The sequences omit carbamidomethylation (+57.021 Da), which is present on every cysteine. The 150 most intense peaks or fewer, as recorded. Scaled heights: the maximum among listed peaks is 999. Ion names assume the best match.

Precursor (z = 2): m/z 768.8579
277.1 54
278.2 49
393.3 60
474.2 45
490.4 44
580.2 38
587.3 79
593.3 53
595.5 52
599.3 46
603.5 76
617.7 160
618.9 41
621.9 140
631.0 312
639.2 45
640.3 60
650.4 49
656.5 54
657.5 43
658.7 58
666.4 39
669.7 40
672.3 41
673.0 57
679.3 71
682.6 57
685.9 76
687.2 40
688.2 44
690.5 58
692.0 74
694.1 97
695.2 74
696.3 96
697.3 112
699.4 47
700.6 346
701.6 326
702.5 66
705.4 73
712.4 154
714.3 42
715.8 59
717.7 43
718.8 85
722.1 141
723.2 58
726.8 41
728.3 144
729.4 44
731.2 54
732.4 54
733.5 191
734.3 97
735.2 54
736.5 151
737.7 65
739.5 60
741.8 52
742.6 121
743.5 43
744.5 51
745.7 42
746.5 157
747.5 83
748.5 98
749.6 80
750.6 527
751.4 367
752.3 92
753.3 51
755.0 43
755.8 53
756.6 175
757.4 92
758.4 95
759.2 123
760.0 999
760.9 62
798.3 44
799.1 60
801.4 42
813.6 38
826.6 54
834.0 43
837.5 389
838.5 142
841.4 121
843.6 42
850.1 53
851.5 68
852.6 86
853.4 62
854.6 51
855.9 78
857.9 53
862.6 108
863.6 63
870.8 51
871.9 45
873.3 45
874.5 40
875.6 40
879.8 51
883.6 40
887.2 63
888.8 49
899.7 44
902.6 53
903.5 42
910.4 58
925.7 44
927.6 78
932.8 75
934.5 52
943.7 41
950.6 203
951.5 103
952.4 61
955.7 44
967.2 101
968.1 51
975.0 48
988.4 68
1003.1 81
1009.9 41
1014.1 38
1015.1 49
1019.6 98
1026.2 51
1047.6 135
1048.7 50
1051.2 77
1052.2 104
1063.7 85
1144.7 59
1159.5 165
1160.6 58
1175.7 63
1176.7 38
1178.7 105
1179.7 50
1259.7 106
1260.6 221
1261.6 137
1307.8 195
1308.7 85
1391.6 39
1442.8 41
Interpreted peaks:
| m/z | ion |
|---|---|
| 393.3 | y3 |
| 593.3 | y5 |
| 694.1 | y6 |
| 841.4 | y7 |
| 988.4 | y8 |
| 1159.5 | y10 |
| 1260.6 | y11 |
| 631.0 | y11^2 |
| 712.4 | y12^2 |
| 277.1 | b2 |
| 696.3 | b6 |
| 1144.7 | b10 |
| 1259.7 | b11 |
| 679.3 | b6-NH3 |
| 760.0 | parent-H2O^2 |
| 1160.6 | y10+i |
| 1261.6 | y11+i |
Proposed peptide: IYTGNFM(ox)TSLDMK
Probability correct: 99%
Lower-ranked matches: none found
Modified residues: oxidation on M7
Theoretical neutral mass: 1535.7000 Da
Matched intensity: 21%
Bonds covered: 9 of 12
Organism: Ceratopteris richardii
Measured neutral mass: 1535.701 Da
Residues the ladder does not order: G4-N5, S9-L10, M12-K13

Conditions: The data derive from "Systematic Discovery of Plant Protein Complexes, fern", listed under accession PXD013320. Sample organism: Ceratopteris richardii. Sample details: run type: fraction series; material: frond extract; extract: native extract, size exclusion chromatography. The proteins had been digested by trypsin. What were the spectra measured on? Orbitrap Fusion. Fragments were measured at unit resolution, so match them within 0.5 m/z.